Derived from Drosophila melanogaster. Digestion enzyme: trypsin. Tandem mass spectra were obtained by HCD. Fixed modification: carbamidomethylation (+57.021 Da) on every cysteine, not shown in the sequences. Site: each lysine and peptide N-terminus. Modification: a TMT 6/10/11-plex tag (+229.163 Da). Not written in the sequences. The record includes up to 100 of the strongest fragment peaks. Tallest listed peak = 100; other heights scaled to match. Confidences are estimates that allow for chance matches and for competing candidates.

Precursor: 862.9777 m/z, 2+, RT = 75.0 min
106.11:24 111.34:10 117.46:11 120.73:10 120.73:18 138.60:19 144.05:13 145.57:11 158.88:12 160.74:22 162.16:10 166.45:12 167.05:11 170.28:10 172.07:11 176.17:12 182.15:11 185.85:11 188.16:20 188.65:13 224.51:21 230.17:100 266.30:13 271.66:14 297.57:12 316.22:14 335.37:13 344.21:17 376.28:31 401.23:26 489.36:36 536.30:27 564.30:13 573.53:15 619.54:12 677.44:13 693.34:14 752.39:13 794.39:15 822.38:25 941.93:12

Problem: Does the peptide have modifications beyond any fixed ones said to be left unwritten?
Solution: The answer is no.

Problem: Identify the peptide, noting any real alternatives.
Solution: NGYEESIVDIK
Certainty: 99%

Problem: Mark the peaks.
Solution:
- intact tag, 230.17
- a1+, 316.22
- b1+, 344.21
- y1+, 376.28
- b2+, 401.23
- y2+, 489.36
- a3+, 536.30
- b3+, 564.30
- b4+, 693.34
- a5+, 794.39
- b5+, 822.38